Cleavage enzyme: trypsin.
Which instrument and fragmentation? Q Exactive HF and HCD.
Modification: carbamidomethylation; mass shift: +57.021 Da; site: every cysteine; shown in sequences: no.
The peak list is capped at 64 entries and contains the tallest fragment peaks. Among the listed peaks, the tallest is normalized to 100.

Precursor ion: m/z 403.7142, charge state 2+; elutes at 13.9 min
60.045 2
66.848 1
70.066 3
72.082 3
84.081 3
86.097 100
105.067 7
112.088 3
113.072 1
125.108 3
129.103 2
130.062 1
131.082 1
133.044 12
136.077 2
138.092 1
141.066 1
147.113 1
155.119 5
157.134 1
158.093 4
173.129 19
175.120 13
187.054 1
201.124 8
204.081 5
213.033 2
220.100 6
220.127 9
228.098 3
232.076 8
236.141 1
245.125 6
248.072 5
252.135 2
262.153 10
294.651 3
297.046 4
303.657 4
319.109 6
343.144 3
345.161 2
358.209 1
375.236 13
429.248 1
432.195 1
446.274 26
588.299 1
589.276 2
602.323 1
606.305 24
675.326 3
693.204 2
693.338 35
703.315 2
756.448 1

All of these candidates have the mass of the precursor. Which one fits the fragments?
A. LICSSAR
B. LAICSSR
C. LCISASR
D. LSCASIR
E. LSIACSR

Option D. Totals of matched b and y ions: 2 for A, 3 for B, 3 for C, 8 for D and 6 for E.

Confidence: highly likely, 95%
Labelled peaks:
m/z 60.045: Imm-S
m/z 86.097: Imm-L/I
m/z 112.088: Imm-R-NH3
m/z 133.044: Imm-C(cam)
m/z 158.093: y1-NH3
m/z 173.129: a2
m/z 175.120: y1
m/z 201.124: b2
m/z 204.081: int. CA-CO
m/z 232.076: int. CA
m/z 248.072: int. SC
m/z 294.651: y5-H2O 2+
m/z 303.657: y5 2+
m/z 319.109: int. SCA
m/z 343.144: b3-H2O
m/z 358.209: y3-NH3
m/z 375.236: y3
m/z 429.248: y4-NH3
m/z 432.195: b4
m/z 446.274: y4
m/z 588.299: y5-H2O
m/z 589.276: y5-NH3
m/z 606.305: y5
m/z 675.326: y6-H2O
m/z 693.338: y6